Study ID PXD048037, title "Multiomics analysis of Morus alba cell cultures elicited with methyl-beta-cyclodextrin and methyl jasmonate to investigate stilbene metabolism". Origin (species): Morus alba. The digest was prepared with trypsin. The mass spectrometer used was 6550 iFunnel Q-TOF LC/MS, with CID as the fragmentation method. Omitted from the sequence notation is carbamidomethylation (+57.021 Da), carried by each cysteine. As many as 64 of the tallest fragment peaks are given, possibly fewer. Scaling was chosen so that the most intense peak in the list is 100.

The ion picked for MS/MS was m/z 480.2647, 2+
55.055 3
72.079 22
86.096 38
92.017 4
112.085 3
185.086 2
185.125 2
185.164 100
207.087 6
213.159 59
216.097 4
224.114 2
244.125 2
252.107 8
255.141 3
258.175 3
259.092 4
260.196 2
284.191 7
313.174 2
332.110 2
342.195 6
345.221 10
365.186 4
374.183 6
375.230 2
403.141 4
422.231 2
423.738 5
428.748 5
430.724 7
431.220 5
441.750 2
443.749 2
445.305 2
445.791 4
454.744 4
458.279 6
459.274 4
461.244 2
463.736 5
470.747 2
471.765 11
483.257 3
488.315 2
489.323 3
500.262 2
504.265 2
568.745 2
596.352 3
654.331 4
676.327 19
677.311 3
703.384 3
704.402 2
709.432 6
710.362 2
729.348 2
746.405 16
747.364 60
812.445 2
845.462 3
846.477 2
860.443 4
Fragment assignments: {"345.221": "y3", "676.327": "y6", "747.364": "y7", "374.183": "y7++", "860.443": "y8", "430.724": "y8++", "213.159": "b2", "284.191": "b3", "500.262": "b5", "729.348": "y7-H2O", "365.186": "y7-H2O++", "710.362": "b7-H2O", "185.164": "a2", "332.110": "internal SED", "403.141": "internal ASED", "72.079": "V immonium", "86.096": "L/I immonium", "112.085": "R-NH3 immonium"}
Peptide call: VIASEDIGR (very likely)
Modified residues: none | Chemical formula: C40H70N12O15 | Calculated mass: 958.5084 Da | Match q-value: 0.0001 | Order not shown by the fragments: S4-E5, I7-R9